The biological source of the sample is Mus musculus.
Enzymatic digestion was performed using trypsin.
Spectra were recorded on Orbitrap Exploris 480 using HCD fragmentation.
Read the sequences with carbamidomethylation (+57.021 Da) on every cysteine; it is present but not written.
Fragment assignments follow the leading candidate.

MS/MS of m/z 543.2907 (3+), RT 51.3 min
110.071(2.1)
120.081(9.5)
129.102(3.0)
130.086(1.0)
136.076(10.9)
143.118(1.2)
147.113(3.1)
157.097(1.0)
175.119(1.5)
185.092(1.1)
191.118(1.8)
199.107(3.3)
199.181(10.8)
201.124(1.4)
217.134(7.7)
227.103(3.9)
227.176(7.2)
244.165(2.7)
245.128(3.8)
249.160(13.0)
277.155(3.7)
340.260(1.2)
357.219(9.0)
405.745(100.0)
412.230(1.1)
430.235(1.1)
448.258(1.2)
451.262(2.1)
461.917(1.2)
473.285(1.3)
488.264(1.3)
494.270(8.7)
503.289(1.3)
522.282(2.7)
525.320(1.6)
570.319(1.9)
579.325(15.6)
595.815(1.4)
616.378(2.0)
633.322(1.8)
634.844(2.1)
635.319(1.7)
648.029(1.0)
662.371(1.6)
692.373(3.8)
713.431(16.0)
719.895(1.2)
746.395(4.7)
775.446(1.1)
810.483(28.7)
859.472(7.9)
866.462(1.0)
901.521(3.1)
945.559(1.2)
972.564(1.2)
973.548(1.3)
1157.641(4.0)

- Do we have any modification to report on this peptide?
  Yes (deamidation on N6).

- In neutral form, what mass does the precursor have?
  Multiplying (m/z − 1.00728) by 3 gives a neutral mass of 1626.850 Da.

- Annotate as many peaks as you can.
  y1+ +K	147.113
y4+ +GHA	412.230
y6+ +HI	662.371
y9+ +GIL	945.559
y9++	473.285
y11+ +PN[Deamidated]	1157.641
y11++	579.325
y13++ +PE	692.373
y13+++	461.917
y14+++ +P	494.270
b2+ +FP	245.128
y1-H2O+	129.102
y1-NH3+	130.086
y2-NH3+	201.124
y10-NH3++	522.282
y12-H2O++	634.844
a2+	217.134
imm H	110.071
imm F	120.081

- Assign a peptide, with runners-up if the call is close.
  FPPEPN[Deamidated]GILHIGHAK
Confidence: 98%